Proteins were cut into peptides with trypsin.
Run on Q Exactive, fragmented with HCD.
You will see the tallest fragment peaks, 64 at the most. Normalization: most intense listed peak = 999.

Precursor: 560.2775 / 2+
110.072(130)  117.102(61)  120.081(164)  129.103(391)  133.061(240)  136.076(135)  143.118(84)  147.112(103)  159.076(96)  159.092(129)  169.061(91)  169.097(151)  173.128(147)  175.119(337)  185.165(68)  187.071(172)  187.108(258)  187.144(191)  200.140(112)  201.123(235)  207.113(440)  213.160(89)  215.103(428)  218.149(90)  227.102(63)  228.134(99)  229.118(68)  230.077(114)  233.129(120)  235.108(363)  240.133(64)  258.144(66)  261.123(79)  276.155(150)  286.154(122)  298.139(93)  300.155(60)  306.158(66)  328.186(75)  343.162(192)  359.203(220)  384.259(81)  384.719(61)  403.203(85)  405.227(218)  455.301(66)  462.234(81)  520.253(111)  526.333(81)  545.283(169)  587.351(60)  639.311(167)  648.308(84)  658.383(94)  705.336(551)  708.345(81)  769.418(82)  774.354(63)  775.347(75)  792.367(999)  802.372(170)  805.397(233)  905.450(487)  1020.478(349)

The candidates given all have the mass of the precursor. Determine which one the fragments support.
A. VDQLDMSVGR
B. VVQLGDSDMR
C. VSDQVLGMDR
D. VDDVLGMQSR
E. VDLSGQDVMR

E, sequence VDLSGQDVMR.

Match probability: 0.99
Annotation:
y7 792.367
y6 705.336
y8 905.450
b2 215.103
y9 1020.478
y1 175.119
a2 187.108
y3 405.227
internal QDV 343.162
y4 520.253
y5 648.308
b3 328.186
y7-NH3 775.347
internal LSG 258.144
y2 306.158
internal LSG-H2O 240.133
y7-H2O 774.354